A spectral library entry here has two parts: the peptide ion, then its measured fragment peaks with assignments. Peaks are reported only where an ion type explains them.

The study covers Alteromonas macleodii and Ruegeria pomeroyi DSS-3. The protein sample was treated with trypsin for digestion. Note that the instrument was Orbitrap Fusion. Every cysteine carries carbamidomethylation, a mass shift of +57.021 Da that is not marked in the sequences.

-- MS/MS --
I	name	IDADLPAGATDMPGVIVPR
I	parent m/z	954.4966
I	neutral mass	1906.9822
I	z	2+
mass | Abundance | Ion
---: | ---: | ---:
159.076 | 2 | internal-DA-CO
169.097 | 5 | internal-PA
175.119 | 3 | y1
187.071 | 5 | internal-DA
201.123 | 6 | a2
226.118 | 6 | internal-PAG
229.118 | 19 | b2
254.148 | 3 | internal-PGV
255.147 | 2 | y2-NH3
272.171 | 17 | y2
297.154 | 7 | internal-PAGA
300.155 | 9 | b3
302.097 | 30 | internal-DAD
326.170 | 2 | internal-DLP
367.233 | 3 | internal-PGVI
371.239 | 10 | y3
387.186 | 8 | a4
397.170 | 3 | b4-H2O
397.210 | 1 | internal-ADLP
415.181 | 42 | b4
466.302 | 2 | internal-PGVIV
484.323 | 6 | y4
500.271 | 9 | a5
513.230 | 9 | internal-PAGATD
528.265 | 4 | b5
640.413 | 2 | y6
681.863 | 3 | y14-H2O^2
690.867 | 17 | y14^2
737.465 | 33 | y7
747.409 | 2 | y15^2
868.505 | 31 | y8
983.532 | 10 | y9
1084.579 | 19 | y10
1155.617 | 7 | y11
1212.639 | 24 | y12
1283.675 | 13 | y13
1362.719 | 3 | y14-H2O
1380.729 | 100 | y14
1493.812 | 2 | y15
ID confidence: 0.99